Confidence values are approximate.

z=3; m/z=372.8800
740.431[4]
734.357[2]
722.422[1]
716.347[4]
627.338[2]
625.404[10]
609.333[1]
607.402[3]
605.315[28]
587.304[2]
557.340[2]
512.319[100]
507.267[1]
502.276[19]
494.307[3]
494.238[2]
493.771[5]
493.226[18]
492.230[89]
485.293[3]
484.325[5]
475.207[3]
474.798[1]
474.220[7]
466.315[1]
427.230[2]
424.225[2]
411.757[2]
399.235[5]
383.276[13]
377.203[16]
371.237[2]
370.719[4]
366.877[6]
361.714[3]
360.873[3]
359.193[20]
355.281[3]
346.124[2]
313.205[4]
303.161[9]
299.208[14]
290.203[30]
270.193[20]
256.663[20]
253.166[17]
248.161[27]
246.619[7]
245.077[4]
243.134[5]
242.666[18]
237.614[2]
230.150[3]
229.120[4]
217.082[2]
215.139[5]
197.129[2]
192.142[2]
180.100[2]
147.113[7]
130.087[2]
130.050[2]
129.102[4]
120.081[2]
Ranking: {"LRLELDETK": 0.99}
Modified residues: none; Monoisotopic mass: 1115.6186 Da; Backbone bonds with an ion: 8 of 8; Stretches of unproven order: none
What each peak is:
  129.10 y1-18
  130.09 y1-17
  147.11 y1
  180.10 y3-18^2
  192.14 b3^2
  215.14 LE-28 internal
  217.08 DE-28 internal
  229.12 LD internal
  230.15 y2-18
  237.61 y4-18^2
  243.13 LE internal
  245.08 DE internal
  246.62 y4^2
  248.16 y2
  253.17 b2-17
  256.66 b4^2
  270.19 b2
  303.16 y5^2
  313.21 b5^2
  346.12 DET internal
  355.28 a3
  359.19 y3-18
  361.71 b6-18^2
  366.88 precursor-18^3
  370.72 b6^2
  377.20 y3
  383.28 b3
  399.24 RLE internal
  424.23 y7^2
  474.22 y4-18
  475.21 y4-17
  484.33 a4
  492.23 y4
  494.31 b4-18
  502.28 y8^2
  512.32 b4
  587.30 y5-18
  605.32 y5
  625.40 b5
  716.35 y6-18
  722.42 b6-18
  734.36 y6
  740.43 b6

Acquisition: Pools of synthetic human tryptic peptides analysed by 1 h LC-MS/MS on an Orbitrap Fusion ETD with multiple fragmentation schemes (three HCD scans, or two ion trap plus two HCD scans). Sample details: run type: standard. The fragmentation method was HCD. The peptides are synthetic standards.